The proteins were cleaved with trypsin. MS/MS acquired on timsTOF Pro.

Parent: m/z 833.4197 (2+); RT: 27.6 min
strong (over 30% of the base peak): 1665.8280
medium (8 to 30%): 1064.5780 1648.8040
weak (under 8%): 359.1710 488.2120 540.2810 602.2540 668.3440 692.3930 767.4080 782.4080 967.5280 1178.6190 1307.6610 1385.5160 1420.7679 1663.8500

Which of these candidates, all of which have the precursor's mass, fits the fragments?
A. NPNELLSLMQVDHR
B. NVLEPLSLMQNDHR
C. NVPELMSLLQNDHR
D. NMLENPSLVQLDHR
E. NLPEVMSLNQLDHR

NMLENPSLVQLDHR (D).

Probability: 99%
Fragment assignments: 359.1710 b3, 488.2120 b4, 540.2810 y4, 602.2540 b5, 668.3440 y5, 767.4080 y6, 967.5280 y8, 1064.5780 y9, 1178.6190 y10, 1307.6610 y11, 1420.7679 y12, 1665.8280 prec